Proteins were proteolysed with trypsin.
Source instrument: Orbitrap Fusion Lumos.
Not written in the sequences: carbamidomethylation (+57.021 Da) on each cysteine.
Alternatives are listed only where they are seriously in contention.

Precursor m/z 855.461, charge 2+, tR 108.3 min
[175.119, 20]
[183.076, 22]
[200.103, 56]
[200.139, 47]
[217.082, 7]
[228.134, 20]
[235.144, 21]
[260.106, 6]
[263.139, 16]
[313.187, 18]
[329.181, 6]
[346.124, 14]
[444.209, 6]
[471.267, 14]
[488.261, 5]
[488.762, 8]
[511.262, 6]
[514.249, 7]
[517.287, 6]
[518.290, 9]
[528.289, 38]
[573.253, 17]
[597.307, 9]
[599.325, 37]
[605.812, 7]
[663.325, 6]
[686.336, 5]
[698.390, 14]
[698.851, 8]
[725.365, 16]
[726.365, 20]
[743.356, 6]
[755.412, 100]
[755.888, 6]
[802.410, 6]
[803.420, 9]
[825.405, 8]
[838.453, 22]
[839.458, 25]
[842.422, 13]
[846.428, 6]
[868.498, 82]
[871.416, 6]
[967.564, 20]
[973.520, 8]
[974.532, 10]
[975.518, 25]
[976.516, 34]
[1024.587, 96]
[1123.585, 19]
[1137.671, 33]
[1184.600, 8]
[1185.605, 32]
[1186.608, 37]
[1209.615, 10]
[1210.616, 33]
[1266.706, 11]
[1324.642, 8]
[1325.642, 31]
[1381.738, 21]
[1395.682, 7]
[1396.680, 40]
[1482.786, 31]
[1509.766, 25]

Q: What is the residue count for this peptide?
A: 17 amino acid residues.

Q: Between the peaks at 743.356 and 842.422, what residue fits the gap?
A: Spacing 99.066 -> valine (V), residue mass 99.068.

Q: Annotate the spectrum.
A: y1 +R = 175.119, y4 +PQA = 471.267, y5 +G = 528.289, y6 +A = 599.325, y7 +V = 698.390, y8 +G = 755.412, y9 +L = 868.498, y10 +V = 967.564, y11 +G = 1024.587, y12 +L = 1137.671, y13 +E = 1266.706, y14 +D = 1381.738, y15 +T = 1482.786, b2 +NI = 228.134, b3 +T = 329.181, b4 +D = 444.209, b5 +E = 573.253, b6 +L = 686.336, b7 +G = 743.356, b8 +V = 842.422, y5-NH3 = 511.262, b8-NH3 = 825.405, a2 = 200.139, internal-QA = 200.103, internal-TD = 217.082, internal-TDE = 346.124

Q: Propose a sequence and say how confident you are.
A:
1. NITDELGVLGVAGPQAR (99%)

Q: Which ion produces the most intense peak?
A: mz=755.412; ion=y8; description=the last 8 residues (GVAGPQAR), charge 1+

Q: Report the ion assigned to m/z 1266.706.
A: The ion observed at m/z 1266.706 is y13. It represents the last 13 residues (ELGVLGVAGPQAR), charge 1+.